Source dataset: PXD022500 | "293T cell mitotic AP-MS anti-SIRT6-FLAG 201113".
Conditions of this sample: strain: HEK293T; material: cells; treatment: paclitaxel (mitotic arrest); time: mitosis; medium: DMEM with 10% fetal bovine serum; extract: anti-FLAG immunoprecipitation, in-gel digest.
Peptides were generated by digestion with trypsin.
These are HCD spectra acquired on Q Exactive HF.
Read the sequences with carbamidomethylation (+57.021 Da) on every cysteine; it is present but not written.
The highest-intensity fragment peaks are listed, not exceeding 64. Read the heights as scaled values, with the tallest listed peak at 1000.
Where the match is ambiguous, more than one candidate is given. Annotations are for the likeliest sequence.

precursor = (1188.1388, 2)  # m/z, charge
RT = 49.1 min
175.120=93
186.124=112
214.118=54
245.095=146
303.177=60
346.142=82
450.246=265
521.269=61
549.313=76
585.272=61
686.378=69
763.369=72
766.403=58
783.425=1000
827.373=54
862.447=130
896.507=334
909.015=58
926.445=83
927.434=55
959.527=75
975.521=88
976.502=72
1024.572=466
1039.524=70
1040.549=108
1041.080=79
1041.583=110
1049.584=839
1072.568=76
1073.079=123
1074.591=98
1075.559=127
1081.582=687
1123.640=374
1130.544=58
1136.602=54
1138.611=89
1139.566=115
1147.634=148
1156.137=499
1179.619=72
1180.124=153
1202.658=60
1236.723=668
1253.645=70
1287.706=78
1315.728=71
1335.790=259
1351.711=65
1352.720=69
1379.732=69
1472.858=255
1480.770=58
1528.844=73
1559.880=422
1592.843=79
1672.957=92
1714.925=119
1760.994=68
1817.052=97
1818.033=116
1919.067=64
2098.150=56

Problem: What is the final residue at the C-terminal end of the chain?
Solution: Arginine (R).

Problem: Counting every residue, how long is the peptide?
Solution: Residues: 21.

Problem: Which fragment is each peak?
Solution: 175.120 y1, 303.177 y2, 450.246 y3, 549.313 y4, 686.378 y5, 783.425 y6, 896.507 y7, 1024.572 y8, 1123.640 y9, 1236.723 y10, 1335.790 y11, 1472.858 y12, 1559.880 y13, 1672.957 y14, 1817.052 y16, 909.015 y16++, 959.527 y17++, 1081.582 y19++, 214.118 b2, 1139.566 b11, 1351.711 b13, 1592.843 b15, 766.403 y6-NH3, 2098.150 y19-CH4SO, 1049.584 y19-CH4SO++, 1072.568 y19-H2O++, 1073.079 y19-NH3++, 1075.559 b11-CH4SO, 1287.706 b13-CH4SO, 1528.844 b15-CH4SO, 186.124 a2, 1156.137 p-CH4SO++, 1179.619 p-NH3++, 245.095 int PM[Oxidation], 346.142 int PM[Oxidation]T, 1180.124 p-NH3++ 13C, 1352.720 b13 13C

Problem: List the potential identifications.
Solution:
1. NVPM[Oxidation]TGSISHVLVQLPHVFQR (confidence 0.99)

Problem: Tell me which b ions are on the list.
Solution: b2, b11, b13 and b15.

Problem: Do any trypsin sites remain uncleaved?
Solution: Count: 0.